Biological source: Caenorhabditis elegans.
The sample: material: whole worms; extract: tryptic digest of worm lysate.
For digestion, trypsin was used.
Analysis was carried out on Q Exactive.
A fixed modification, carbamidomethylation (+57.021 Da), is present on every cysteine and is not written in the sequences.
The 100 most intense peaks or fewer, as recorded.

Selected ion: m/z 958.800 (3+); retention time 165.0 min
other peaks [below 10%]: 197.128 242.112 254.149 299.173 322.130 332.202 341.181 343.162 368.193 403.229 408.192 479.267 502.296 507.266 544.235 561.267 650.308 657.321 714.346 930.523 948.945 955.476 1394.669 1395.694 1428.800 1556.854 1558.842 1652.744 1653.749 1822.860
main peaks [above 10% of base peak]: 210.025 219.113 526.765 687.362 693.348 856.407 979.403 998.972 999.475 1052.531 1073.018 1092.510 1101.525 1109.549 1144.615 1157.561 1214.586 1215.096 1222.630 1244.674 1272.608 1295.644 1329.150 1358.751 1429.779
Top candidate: AFLDNLGFTSREEGDLGPVYGFQWR
Conf.: 99%
Mods: none | Molecular formula: C132H188N34O39 | Theoretical neutral mass: 2873.3773 Da | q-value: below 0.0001 | Residues the ladder does not order: A1-F2, L6-F8, T9-R11, G14-D15, G21-R25
Matched peaks:
197.128 → int. PV
219.113 → b2
254.149 → int. GPV
332.202 → b3
343.162 → int. LDN
526.765 → y8^2
544.235 → b5-17
561.267 → b5
657.321 → b6-17
693.348 → y5
714.346 → b7-17
856.407 → y6
955.476 → y7
998.972 → y17^2
999.475 → y17^2+i
1052.531 → y8
1092.510 → y9-17
1109.549 → y9
1157.561 → y20^2
1214.586 → y21^2
1215.096 → y21^2+i
1222.630 → b11
1394.669 → y12
1652.744 → b15
1653.749 → b15+i
1822.860 → b17